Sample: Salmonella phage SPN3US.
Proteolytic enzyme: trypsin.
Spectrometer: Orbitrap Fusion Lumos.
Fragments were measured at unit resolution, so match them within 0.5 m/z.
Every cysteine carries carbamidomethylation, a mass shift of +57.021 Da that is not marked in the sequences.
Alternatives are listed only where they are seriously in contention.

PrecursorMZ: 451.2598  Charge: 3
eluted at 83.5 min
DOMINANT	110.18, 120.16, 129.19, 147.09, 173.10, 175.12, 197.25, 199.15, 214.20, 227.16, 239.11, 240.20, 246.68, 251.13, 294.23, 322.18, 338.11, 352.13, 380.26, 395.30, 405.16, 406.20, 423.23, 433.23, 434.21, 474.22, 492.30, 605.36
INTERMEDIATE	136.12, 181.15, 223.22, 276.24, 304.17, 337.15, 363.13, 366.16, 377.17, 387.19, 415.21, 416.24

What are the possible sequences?
VNYGVTLLPTFK
Probability: 99%

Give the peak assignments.
y1 +K (147.09) | y2 +F (294.23) | y3 +T (395.30) | y4 +P (492.30) | y4 2+ (246.68) | y5 +L (605.36) | b2 +VN (214.20) | b3 +Y (377.17) | Imm-F (120.16) | Imm-Y (136.12)

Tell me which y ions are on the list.
y1, y2, y3, y4 and y5.

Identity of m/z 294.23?
The peak at m/z 294.23 comes from y2, that is, the last 2 residues (FK), charge 1+.

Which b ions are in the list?
b2 and b3.

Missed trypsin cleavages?
Count: 0.